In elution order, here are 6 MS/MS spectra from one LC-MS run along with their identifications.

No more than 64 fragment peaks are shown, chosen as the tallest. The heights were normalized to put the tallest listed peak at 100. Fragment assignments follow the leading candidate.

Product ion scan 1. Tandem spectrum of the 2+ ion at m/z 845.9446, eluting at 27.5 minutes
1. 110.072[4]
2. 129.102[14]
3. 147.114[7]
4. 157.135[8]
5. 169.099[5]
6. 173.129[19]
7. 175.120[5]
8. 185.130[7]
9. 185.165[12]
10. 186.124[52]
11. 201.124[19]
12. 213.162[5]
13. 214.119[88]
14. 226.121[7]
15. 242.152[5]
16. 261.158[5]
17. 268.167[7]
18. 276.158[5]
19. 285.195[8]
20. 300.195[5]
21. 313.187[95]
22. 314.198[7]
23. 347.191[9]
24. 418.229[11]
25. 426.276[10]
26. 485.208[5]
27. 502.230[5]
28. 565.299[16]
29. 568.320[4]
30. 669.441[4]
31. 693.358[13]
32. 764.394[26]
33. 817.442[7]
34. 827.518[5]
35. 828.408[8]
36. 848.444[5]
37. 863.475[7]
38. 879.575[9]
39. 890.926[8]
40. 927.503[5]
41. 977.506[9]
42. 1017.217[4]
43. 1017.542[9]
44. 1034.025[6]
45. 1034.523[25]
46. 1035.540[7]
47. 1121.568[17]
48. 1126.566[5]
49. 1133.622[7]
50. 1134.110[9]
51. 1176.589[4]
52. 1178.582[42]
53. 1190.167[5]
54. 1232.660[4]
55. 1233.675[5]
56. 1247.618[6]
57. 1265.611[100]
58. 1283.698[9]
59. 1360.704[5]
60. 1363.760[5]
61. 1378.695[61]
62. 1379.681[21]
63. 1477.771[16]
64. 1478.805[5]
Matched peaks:
* 147.114 = y1 +K
* 276.158 = y2 +E
* 347.191 = y3 +A
* 418.229 = y4 +A
* 565.299 = y5 +F
* 693.358 = y6 +Q
* 764.394 = y7 +A
* 863.475 = y8 +V
* 977.506 = y9 +N
* 1034.523 = y10 +G
* 1121.568 = y11 +S
* 1178.582 = y12 +G
* 1265.611 = y13 +S
* 1378.695 = y14 +I
* 1477.771 = y15 +V
* 214.119 = b2 +NV
* 313.187 = b3 +V
* 426.276 = b4 +I
* 828.408 = b9
* 927.503 = b10 +V
* 1126.566 = b12 +AQ
* 129.102 = y1-H2O
* 1247.618 = y13-H2O
* 1360.704 = y14-H2O
* 186.124 = a2
* 285.195 = a3
* 173.129 = internal IS-CO
* 185.165 = internal VI-CO
* 201.124 = internal IS
* 213.162 = internal VI
* 300.195 = internal VIS
Hits:
* NVVISGSGNVAQFAAEK [very high]
Calculated mass: 1689.8686 Da; Explained intensity: 77%; Neutral mass: 1689.875 Da

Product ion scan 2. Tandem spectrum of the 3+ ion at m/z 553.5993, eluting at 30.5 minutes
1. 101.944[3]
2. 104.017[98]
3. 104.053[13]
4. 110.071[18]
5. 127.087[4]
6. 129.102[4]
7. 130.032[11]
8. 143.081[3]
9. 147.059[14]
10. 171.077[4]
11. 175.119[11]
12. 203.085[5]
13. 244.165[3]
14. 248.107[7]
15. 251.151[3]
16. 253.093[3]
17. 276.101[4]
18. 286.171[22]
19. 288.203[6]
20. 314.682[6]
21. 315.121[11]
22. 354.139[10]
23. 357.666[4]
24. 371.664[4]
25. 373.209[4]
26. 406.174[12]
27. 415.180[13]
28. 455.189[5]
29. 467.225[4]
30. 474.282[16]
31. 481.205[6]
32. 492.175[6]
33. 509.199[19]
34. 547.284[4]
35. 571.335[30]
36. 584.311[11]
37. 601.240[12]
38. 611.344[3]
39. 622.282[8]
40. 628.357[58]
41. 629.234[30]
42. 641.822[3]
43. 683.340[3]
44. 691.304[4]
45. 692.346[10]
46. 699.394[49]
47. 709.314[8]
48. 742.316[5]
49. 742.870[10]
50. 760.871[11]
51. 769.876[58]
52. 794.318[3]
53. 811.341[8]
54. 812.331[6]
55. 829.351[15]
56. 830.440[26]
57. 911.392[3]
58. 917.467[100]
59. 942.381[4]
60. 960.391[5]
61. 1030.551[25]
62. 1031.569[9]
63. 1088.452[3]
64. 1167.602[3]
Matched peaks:
* 175.119 = y1 +R
* 288.203 = y2 +L
* 474.282 = y3 +W
* 571.335 = y4 +P
* 286.171 = y4 2+
* 628.357 = y5 +G
* 314.682 = y5 2+
* 699.394 = y6 +A
* 830.440 = y7 +M
* 917.467 = y8 +S
* 1030.551 = y9 +I
* 1167.602 = y10 +H
* 584.311 = y10 2+
* 641.822 = y11 2+ +D
* 692.346 = y12 2+ +T
* 742.870 = y13 2+ +T
* 276.101 = b2 +C[+71.0371]T
* 492.175 = b4 +TD
* 629.234 = b5 +H
* 315.121 = b5 2+
* 742.316 = b6 +I
* 371.664 = b6 2+
* 829.351 = b7 +S
* 415.180 = b7 2+
* 960.391 = b8 +M
* 1088.452 = b10 +AG
* 683.340 = y12-H2O 2+
* 811.341 = b7-H2O
* 406.174 = b7-H2O 2+
* 942.381 = b8-H2O
* 147.059 = a1
* 248.107 = a2
* 601.240 = a5
* 203.085 = internal MA
* 251.151 = internal HI
* 253.093 = internal DH
* 354.139 = internal TDH
* 455.189 = internal TTDH
* 467.225 = internal TDHI
* 104.053 = immonium M
* 110.071 = immonium H
Hits:
* C[+71.0371]TTDHISMAGPWLR [high]
Neutral mass: 1657.776 Da

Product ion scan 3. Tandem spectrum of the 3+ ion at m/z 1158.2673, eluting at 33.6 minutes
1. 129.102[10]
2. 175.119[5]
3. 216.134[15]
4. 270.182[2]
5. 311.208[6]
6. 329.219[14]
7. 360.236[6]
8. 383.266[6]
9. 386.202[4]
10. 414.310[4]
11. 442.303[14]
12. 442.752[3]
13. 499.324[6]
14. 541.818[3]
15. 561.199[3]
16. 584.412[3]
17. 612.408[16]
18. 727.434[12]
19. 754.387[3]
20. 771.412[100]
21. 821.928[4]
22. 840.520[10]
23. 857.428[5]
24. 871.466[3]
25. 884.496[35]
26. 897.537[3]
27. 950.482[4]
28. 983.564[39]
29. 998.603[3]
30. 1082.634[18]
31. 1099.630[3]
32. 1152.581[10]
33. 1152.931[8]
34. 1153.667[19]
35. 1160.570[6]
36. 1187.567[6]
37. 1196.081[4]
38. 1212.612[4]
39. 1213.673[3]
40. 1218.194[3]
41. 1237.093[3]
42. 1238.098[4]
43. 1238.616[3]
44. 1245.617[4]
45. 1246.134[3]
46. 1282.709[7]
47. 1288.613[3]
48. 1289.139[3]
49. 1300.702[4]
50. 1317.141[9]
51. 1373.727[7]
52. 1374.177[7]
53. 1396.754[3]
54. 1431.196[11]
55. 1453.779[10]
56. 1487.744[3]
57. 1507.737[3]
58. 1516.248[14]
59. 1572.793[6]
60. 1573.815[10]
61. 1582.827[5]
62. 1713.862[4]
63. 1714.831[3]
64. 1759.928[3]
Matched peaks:
* 175.119 = y1 +R
* 360.236 = y3 +GK
* 771.412 = y7
* 884.496 = y8 +I
* 442.752 = y8 2+
* 983.564 = y9 +V
* 1082.634 = y10 +V
* 541.818 = y10 2+
* 1153.667 = y11 +A
* 1282.709 = y12 +E
* 1396.754 = y13 +N
* 1453.779 = y14 +G
* 1582.827 = y15 +E
* 1713.862 = y16 +M
* 857.428 = y16 2+
* 950.482 = y18 2+ +SV
* 1187.567 = y22 2+
* 1238.098 = y23 2+ +T
* 1288.613 = y24 2+ +T
* 1317.141 = y25 2+ +G
* 1431.196 = y27 2+ +DL
* 1487.744 = y28 2+ +I
* 1516.248 = y29 2+ +G
* 1572.793 = y30 2+ +I
* 216.134 = b2 +SK
* 329.219 = b3 +I
* 442.303 = b4 +I
* 499.324 = b5 +G
* 612.408 = b6 +I
* 727.434 = b7 +D
* 840.520 = b8 +L
* 897.537 = b9 +G
* 998.603 = b10 +T
* 1099.630 = b11 +T
* 1213.673 = b12 +N
* 1300.702 = b13 +S
* 1573.815 = b15 +C[+71.0371]V
* 1759.928 = b17 +SV
* 1160.570 = b22 2+
* 1196.081 = b23 2+ +A
* 1245.617 = b24 2+ +V
* 754.387 = y7-NH3
* 1507.737 = y29-NH3 2+
* 311.208 = b3-H2O
* 821.928 = b16-H2O 2+
* 871.466 = b17-H2O 2+
* 1237.093 = b24-NH3 2+
* 414.310 = a4
* 584.412 = a6
* 1152.581 = parent-NH3 3+
* 270.182 = internal AVV
* 383.266 = internal AVVI
* 386.202 = internal AEGK
Hits:
* SKIIGIDLGTTNSC[+71.0371]VSVMEGNEAVVIPNAEGKR [high]
Neutral mass: 3471.780 Da

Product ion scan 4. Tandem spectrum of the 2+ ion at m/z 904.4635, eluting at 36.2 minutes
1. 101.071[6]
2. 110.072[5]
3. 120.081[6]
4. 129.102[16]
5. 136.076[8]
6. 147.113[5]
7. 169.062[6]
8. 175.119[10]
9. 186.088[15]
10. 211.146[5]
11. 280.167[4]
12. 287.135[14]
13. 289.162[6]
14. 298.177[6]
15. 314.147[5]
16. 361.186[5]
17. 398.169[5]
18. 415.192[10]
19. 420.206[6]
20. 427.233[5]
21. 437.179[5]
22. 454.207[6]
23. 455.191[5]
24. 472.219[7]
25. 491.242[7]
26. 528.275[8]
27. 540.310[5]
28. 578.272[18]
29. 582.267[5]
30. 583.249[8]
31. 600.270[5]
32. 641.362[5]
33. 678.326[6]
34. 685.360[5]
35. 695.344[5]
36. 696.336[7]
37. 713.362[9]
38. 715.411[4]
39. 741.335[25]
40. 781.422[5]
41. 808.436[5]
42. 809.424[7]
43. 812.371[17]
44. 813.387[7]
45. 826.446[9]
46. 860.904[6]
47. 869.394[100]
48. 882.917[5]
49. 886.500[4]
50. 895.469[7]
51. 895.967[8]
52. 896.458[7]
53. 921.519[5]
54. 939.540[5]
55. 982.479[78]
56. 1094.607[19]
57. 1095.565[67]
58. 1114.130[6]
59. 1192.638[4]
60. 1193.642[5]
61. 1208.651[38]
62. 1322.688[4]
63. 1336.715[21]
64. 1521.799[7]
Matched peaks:
* 175.119 = y1 +R
* 289.162 = y2 +N
* 420.206 = y3 +M
* 491.242 = y4 +A
* 578.272 = y5 +S
* 741.335 = y6 +Y
* 812.371 = y7 +A
* 869.394 = y8 +G
* 982.479 = y9 +L
* 1095.565 = y10 +L
* 1208.651 = y11 +L
* 1336.715 = y12 +Q
* 1521.799 = y14 +GQ
* 186.088 = b2 +GQ
* 287.135 = b3 +T
* 472.219 = b5 +GQ
* 600.270 = b6 +Q
* 713.362 = b7 +L
* 826.446 = b8 +L
* 939.540 = b9 +L
* 169.062 = b2-NH3
* 454.207 = b5-H2O
* 455.191 = b5-NH3
* 582.267 = b6-H2O
* 583.249 = b6-NH3
* 695.344 = b7-H2O
* 696.336 = b7-NH3
* 808.436 = b8-H2O
* 809.424 = b8-NH3
* 921.519 = b9-H2O
* 685.360 = a7
* 895.469 = parent-H2O 2+
* 314.147 = internal GQQ
* 415.192 = internal QTGQ
* 427.233 = internal GQQL
* 101.071 = immonium Q
* 136.076 = immonium Y
* 895.967 = parent-H2O 2+ isotope
Hits:
* GQTGQQLLLGAYSAMNR [very high]
Calculated mass: 1806.9047 Da; Explained intensity: 78%; Neutral mass: 1806.912 Da

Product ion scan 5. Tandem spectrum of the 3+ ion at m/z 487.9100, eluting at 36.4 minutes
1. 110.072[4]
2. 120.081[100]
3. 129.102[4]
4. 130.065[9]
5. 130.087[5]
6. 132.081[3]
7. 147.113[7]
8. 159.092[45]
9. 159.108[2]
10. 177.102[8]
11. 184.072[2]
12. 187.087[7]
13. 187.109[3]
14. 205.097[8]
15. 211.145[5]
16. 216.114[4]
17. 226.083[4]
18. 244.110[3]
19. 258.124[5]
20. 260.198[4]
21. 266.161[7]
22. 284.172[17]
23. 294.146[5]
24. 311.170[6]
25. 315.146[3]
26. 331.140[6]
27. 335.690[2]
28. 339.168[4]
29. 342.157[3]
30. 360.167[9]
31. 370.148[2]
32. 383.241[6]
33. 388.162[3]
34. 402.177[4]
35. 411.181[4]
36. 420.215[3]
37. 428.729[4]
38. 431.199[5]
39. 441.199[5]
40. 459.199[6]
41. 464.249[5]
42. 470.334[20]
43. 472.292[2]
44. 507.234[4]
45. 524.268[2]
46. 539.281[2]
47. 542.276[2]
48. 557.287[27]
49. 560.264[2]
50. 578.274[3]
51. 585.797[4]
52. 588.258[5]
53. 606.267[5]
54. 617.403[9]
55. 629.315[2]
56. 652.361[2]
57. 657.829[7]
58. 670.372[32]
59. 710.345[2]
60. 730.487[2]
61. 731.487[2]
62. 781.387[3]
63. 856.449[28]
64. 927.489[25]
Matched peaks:
* 147.113 = y1 +K
* 284.172 = y2 +H
* 383.241 = y3 +V
* 557.287 = y4 +C[+71.0371]
* 670.372 = y5 +L
* 335.690 = y5 2+
* 856.449 = y6 +W
* 428.729 = y6 2+
* 927.489 = y7 +A
* 464.249 = y7 2+
* 585.797 = y9 2+ +GW
* 629.315 = y10 2+ +S
* 657.829 = y11 2+ +G
* 205.097 = b2 +FG
* 606.267 = b6
* 129.102 = y1-H2O
* 130.087 = y1-NH3
* 266.161 = y2-H2O
* 420.215 = y6-NH3 2+
* 187.087 = b2-H2O
* 331.140 = b4-H2O
* 588.258 = b6-H2O
* 177.102 = a2
* 578.274 = a6
* 216.114 = internal GW-CO
* 244.110 = internal GW
* 258.124 = internal WA
* 315.146 = internal GWA
* 388.162 = internal GSGW
* 402.177 = internal SGWA
* 411.181 = internal C[+71.0371]VH
* 524.268 = internal LC[+71.0371]VH
* 110.072 = immonium H
* 120.081 = immonium F
* 159.092 = immonium W
Hits:
* FGSGWAWLC[+71.0371]VHK [high]
Neutral mass: 1460.708 Da

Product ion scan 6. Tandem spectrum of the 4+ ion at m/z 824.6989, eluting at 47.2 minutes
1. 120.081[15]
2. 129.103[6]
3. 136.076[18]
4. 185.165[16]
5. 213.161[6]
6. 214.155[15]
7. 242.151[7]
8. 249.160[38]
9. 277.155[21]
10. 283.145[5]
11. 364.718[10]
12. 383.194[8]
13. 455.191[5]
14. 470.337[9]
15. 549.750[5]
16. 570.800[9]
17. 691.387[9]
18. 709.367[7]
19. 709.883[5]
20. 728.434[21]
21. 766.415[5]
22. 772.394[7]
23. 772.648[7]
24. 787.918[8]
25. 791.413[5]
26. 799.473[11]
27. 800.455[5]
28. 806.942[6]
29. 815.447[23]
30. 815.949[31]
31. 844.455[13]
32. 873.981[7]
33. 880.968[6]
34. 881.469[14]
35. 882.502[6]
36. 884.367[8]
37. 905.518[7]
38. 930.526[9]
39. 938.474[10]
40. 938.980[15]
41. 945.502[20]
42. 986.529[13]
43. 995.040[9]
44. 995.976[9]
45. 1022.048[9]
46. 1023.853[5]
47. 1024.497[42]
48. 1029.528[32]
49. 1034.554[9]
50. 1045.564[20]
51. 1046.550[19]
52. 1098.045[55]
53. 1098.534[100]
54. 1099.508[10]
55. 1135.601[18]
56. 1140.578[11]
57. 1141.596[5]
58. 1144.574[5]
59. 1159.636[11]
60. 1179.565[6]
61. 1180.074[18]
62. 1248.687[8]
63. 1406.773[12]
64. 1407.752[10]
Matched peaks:
* 945.502 = y9
* 1046.550 = y10 +T
* 1159.636 = y11 +I
* 787.918 = y15 2+
* 844.455 = y16 2+ +I
* 986.529 = y19 2+ +GNI
* 1022.048 = y20 2+ +A
* 881.469 = y25 3+
* 882.502 = b8
* 1140.578 = b10 +EE
* 570.800 = b10 2+
* 129.103 = y1-H2O
* 1029.528 = y10-NH3
* 766.415 = b7-NH3
* 880.968 = b17-H2O 2+
Hits:
* LAKNLNEVEEIAGNIIGMNLITPQTSAEGKK [high]
Calculated mass: 3294.7493 Da; Explained intensity: 20%; Neutral mass: 3294.766 Da

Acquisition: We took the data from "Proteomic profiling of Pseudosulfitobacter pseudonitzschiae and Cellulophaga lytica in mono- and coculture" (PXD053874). Species in the dataset: Cellulophaga lytica and Pseudosulfitobacter pseudonitzschiae. Conditions of this sample: material: cells from agar colonies; medium: RMAR agar (1.2% agar). The protein sample was treated with trypsin for digestion. The peptide ions were fragmented by HCD; the mass spectrometer was Orbitrap Exploris 480.